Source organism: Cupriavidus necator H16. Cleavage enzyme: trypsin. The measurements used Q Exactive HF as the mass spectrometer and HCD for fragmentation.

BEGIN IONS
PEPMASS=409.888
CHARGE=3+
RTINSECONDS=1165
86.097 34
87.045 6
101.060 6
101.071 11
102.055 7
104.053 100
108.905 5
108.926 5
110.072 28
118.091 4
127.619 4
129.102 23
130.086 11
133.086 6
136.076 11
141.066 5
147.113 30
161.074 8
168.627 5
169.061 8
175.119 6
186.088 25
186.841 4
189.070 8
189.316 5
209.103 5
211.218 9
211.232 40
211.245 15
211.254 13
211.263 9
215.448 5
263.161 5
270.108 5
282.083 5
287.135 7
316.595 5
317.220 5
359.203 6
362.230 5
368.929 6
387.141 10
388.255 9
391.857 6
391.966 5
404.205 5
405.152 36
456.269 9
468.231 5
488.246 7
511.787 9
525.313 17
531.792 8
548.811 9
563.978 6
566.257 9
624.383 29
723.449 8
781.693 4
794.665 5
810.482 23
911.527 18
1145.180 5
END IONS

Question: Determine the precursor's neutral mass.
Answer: M = (m/z − 1.00728) × 3 = 1226.642 Da.

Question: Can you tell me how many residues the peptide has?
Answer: The peptide has 12 residues.

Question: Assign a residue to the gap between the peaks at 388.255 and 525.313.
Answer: A residue mass of 137.059, that of histidine (H), matches the observed gap of 137.058.

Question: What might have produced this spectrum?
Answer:
- MGQTSVVHAAVK 99%

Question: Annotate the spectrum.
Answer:
m/z 101.071: imm. Q
m/z 104.053: imm. M
m/z 110.072: imm. H
m/z 129.102: y(1)-H2O
m/z 130.086: y(1)-NH3
m/z 147.113: y(1)
m/z 161.074: a(2)
m/z 186.088: internal-GQ
m/z 189.070: b(2)
m/z 209.103: internal-HA
m/z 263.161: y(5)²⁺
m/z 287.135: internal-GQT
m/z 317.220: y(3)
m/z 362.230: y(7)²⁺
m/z 388.255: y(4)
m/z 456.269: y(9)²⁺
m/z 511.787: y(10)-NH3²⁺
m/z 525.313: y(5)
m/z 548.811: y(11)²⁺
m/z 624.383: y(6)
m/z 723.449: y(7)
m/z 810.482: y(8)
m/z 911.527: y(9)

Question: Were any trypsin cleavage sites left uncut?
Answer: Zero missed sites.